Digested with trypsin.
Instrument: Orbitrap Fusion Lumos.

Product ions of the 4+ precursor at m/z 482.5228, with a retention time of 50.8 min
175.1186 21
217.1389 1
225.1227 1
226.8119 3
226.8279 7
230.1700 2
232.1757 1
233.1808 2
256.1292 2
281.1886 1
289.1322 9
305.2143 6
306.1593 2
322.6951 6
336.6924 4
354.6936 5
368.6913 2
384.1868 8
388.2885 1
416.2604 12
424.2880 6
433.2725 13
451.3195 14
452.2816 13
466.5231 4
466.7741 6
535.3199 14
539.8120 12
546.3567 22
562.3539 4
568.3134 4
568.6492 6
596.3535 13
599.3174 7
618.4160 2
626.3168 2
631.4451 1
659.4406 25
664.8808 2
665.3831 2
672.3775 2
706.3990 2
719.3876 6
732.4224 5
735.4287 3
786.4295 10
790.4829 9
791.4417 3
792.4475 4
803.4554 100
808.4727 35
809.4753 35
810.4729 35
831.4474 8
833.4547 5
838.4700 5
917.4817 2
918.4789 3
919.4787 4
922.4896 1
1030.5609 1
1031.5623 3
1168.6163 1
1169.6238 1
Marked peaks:
y1	175.1186
whole tag	305.2143
b3 2+	368.6913
y4	416.2604
a1	424.2880
b1	452.2816
prec-CH4SO 4+	466.5231
prec-CH4SO 4+ iso1	466.7741
b2-CH4SO	535.3199
y7 2+	539.8120
y8 2+	596.3535
b2	599.3174
y9 2+	664.8808
y9 2+ iso1	665.3831
b3-CH4SO	672.3775
b4-H2O	831.4474
Sequences that fit:
#1 (+304.21)-FM(+15.99)HLDK(+304.21)DGAIR (0.99)
Chemical formula: C73[13C]14H141N19[15N]4O23S
Calculated mass: 1926.0642 Da
Precursor mass error: -1.1 ppm
Matched intensity: 23%
Cleavages seen: 6 of 10
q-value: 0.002
Residues the ladder does not order: D5-D7, G8-I10